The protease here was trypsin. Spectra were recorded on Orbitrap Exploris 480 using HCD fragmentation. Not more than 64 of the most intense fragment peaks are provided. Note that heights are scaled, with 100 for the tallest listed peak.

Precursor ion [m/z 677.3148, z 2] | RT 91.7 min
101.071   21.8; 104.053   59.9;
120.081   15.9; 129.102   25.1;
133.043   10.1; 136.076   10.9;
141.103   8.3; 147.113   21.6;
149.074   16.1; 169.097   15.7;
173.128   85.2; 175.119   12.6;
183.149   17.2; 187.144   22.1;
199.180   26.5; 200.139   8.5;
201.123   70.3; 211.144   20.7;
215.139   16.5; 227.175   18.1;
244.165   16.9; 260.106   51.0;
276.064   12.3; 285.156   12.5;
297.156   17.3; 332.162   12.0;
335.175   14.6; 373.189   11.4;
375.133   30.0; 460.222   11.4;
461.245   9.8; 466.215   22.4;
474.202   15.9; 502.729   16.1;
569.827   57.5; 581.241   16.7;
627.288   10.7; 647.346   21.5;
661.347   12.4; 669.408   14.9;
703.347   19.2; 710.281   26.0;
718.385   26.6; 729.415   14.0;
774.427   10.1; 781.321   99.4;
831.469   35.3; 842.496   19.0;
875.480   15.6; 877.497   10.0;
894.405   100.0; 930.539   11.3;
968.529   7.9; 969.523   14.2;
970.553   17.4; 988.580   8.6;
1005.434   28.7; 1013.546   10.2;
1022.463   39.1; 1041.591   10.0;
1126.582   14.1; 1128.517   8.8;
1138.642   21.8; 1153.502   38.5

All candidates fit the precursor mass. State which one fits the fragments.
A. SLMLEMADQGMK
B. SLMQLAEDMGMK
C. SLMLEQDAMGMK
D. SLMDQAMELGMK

Answer: B, SLMQLAEDMGMK.

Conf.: near certain, 99%
What each peak is: {"894.405": "y8+", "781.321": "y7+", "173.128": "a2+", "201.123": "b2+", "104.053": "imm M", "260.106": "int(MQ)", "1022.463": "y9+", "1153.502": "y10+", "1005.434": "y9-NH3+", "710.281": "y6+", "129.102": "y1-H2O+", "466.215": "y4+", "101.071": "imm Q", "147.113": "y1+", "581.241": "y5+", "502.729": "y9-H2O++", "335.175": "y3+", "332.162": "b3+", "460.222": "b4+", "373.189": "int(LMQ)"}
Probably mixed in: ITPAQLEAAITPK, charge 2, m/z 676.90; its peaks: b2+ 215.139, y2+ 244.165, y7+ 729.415, y8+ 842.496, y9+ 970.553, y10+ 1041.591, y11+ 1138.642